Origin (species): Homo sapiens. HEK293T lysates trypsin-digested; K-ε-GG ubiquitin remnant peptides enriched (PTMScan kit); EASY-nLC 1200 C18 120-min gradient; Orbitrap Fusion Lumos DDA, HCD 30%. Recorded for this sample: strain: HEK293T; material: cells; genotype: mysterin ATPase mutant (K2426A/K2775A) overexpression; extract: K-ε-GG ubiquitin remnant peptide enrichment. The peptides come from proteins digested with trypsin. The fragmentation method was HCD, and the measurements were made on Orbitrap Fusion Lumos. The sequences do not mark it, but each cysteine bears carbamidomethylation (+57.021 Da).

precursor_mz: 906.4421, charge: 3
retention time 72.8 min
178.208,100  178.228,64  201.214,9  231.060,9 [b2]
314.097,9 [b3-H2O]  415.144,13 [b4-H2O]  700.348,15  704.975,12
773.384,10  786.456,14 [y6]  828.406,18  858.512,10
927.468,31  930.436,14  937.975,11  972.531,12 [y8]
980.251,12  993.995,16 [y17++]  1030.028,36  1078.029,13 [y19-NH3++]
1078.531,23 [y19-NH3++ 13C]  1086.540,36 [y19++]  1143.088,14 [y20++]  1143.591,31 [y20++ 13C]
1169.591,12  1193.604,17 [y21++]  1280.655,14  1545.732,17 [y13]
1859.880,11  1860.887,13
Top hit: DDTTLNALNTLHESGYDAGK[GG]ALQR
Confidence: probable
Modifications: a diglycine remnant of ubiquitin on K20; Molecular formula: C113H181N35O43; Calculated monoisotopic mass: 2716.3052 Da; Error: -0.3 ppm; Protein match: Arginine-glutamic acid dipeptide repeats protein (RERE, Q9P2R6); Position in protein: 359-382; Order taken from the database: N6-A7, L8-L11, H12-Y16, D17-A18, G19-R24